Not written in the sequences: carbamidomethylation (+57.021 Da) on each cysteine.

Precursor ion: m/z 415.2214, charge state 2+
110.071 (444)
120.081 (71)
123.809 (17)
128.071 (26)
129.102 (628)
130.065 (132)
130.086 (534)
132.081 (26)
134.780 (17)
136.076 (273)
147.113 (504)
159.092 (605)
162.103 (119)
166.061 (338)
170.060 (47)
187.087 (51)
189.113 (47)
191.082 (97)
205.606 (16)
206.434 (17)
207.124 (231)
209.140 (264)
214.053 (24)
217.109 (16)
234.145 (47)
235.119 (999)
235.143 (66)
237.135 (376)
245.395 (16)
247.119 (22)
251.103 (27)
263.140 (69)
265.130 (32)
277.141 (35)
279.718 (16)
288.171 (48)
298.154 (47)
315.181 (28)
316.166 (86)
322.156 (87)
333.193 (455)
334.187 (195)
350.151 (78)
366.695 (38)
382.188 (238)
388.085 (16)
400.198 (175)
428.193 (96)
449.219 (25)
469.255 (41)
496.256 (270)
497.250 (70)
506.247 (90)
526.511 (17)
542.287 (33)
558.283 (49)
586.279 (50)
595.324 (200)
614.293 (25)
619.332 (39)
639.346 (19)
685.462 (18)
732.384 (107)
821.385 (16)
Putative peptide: PHVYWK, high
PTMs: none
Chemical formula: C42H56N10O8
Theoretical neutral mass: 828.4283 Da
Precursor mass error: -0.0 ppm
Share of listed intensity explained: 78%
Source protein: Titin (TTN, Q8WZ42)
Position in protein: 1111-1116
Measured neutral mass: 828.428 Da
Residues the ladder does not order: none
Interpreted peaks:
b2: 235.119
y1-H2O: 129.102
immonium W: 159.092
y1-NH3: 130.086
y1: 147.113
y2: 333.193
immonium H: 110.071
int HV: 237.135
immonium Y: 136.076
y3: 496.256
int HV-CO: 209.140
a2: 207.124
y4: 595.324
b3: 334.187
int HVY: 400.198
y5: 732.384
int YW-CO: 322.156
y2-NH3: 316.166
int YW: 350.151
b4: 497.250
int VY: 263.140
int VY-CO: 235.143
int HVYW: 586.279
a4: 469.255
y5++: 366.695
y2-H2O: 315.181
int VYW: 449.219
b2-H2O: 217.109

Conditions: Species sampled: Homo sapiens. Conditions of this sample: clinical group: histologically normal; time: adult; material: heart; extract: basic reversed-phase peptide fractionation; method: basic reversed-phase fractionation, LTQ Orbitrap Elite; fraction: 06. The proteins had been digested by trypsin. The fragments were produced by HCD.